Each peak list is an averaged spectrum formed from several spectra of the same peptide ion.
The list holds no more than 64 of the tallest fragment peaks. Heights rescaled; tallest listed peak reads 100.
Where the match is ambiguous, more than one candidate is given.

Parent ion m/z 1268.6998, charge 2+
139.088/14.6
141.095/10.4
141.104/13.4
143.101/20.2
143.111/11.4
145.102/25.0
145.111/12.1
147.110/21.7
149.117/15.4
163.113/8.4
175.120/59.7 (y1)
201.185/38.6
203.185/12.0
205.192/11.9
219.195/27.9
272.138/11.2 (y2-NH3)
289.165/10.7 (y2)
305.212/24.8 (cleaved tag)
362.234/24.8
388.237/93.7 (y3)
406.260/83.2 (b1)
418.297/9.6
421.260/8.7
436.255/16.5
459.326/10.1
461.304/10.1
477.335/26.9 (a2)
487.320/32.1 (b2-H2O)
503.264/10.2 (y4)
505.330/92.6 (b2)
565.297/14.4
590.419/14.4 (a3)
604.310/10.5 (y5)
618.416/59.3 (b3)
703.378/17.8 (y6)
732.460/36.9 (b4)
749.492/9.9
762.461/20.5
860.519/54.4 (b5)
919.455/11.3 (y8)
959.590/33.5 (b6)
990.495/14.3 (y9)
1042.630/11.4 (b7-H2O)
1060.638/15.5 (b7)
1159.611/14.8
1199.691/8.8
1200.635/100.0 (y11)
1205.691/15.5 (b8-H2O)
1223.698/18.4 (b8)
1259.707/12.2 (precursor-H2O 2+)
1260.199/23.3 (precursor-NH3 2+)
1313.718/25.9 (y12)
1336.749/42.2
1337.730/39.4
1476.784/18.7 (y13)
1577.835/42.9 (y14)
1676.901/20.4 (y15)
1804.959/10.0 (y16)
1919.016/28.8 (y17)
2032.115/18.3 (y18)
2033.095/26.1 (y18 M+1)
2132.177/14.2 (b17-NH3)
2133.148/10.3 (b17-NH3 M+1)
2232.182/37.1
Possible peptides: {"[iTRAQ8plex]-TVINQVTYLPIASEVTDVNR": "firm, 99%"}
Theoretical neutral mass: 2535.3851 Da | Share of listed intensity explained: 69% | Taxon: Escherichia coli

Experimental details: Taxon: Escherichia coli. The method of fragmentation was HCD.